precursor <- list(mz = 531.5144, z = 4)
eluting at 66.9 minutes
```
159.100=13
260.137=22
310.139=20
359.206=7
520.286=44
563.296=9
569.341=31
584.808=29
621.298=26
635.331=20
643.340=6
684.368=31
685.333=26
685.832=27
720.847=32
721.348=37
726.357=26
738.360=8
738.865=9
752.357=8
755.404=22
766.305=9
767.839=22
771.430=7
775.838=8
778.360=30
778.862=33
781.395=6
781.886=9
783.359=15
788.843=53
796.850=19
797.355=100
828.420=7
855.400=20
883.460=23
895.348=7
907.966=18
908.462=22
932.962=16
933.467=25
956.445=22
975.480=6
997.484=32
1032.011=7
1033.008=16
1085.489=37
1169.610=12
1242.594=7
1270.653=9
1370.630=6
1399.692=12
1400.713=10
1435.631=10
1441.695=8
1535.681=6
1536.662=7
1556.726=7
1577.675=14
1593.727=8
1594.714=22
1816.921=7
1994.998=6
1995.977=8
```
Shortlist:
#1 EYRPYETERQADLPVEK (confident, 99%)
Modifications: none | Chemical formula: C93H143N25O32 | Explained intensity: 60% | Bond coverage: 13 of 16 | Protein match: Intracellular hyaluronan-binding protein 4 (Habp4, Q9JKS5) | Position in protein: 149-165 | Species: Mus musculus | Neutral mass: 2122.028 Da | Residues the ladder does not order: E1-Y2, R3-P4, L13-P14
Assignments: 260.137 = z2; 310.139 = c2; 359.206 = z3; 520.286 = z9++; 563.296 = c4; 569.341 = z5; 584.808 = z10++; 621.298 = c9++; 635.331 = z11++; 684.368 = z6; 685.333 = c10++; 685.832 = c10++ 13C; 720.847 = c11++; 721.348 = c11++ 13C; 726.357 = c5; 755.404 = z7; 771.430 = y7; 778.360 = c12++; 778.862 = c12++ 13C; 855.400 = c6; 883.460 = z8; 907.966 = z15++; 908.462 = z15++ 13C; 932.962 = c15++; 933.467 = c15++ 13C; 956.445 = c7; 997.484 = c16++; 1085.489 = c8; 1169.610 = z10+H

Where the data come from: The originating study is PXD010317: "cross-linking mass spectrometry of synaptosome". Species sampled: Mus musculus. Experimental condition: run type: fraction series; strain: C57BL/6; material: hippocampus; extract: synaptosome fraction; treatment: DSSO cross-linking; fraction: SCX fraction 19. The digest was prepared with trypsin. Fragmentation: ETD; instrument: LTQ Orbitrap Elite.